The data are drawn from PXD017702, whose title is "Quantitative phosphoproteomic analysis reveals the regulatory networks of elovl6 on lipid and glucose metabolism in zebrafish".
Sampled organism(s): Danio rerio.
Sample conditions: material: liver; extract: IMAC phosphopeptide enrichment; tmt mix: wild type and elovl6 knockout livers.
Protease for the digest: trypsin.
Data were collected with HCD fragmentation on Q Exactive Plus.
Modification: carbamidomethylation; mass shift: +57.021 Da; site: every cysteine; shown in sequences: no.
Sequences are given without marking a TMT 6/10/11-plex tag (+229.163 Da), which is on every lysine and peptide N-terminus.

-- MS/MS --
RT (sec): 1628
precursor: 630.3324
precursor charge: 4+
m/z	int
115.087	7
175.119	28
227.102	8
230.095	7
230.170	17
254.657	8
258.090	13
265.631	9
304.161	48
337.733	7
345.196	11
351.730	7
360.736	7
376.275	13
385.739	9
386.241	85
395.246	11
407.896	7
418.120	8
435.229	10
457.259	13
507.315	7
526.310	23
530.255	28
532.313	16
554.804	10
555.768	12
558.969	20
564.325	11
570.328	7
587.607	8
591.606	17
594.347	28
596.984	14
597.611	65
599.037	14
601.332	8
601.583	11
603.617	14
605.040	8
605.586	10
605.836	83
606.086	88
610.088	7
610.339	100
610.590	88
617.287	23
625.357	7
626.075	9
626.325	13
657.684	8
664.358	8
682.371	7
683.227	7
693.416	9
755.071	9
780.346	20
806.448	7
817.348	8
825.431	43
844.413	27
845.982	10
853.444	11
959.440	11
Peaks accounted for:
ion	m/z
y1	175.12
y2	304.16
y4	530.26
y4^2	265.63
y5	617.29
y7	844.41
y8	959.44
y14^2	825.43
b1	345.20
b2^2	351.73
b3^2	435.23
b6^3	407.90
b10^3	558.97
b11^3	596.98
b3-H3PO4^2	386.24
b11-H3PO4^2	845.98
precursor-H3PO4^4	605.84
precursor-NH3^4	626.08
tag ion	230.17
precursor-H3PO4^4 M+1	606.09
precursor-NH3^4 M+1	626.33
Proposed peptide: DKS[+79.9663]PVRQPIDNLSPEER
Posterior probability: 0.99
Modifications: phosphorylation on S3 | Chemical formula: C99[13C]8H179N28[15N]2O37P | Precursor error: +0.4 ppm | Bonds covered: 11 of 16 | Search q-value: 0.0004 | Source protein: RNA-binding motif protein 39b (rbm39b, Q58ER0) | Residues: 148-164 | Protein's organism: Danio rerio | Neutral mass: 2517.300 Da | Order taken from the database: P4-R6, Q7-I9, P14-E15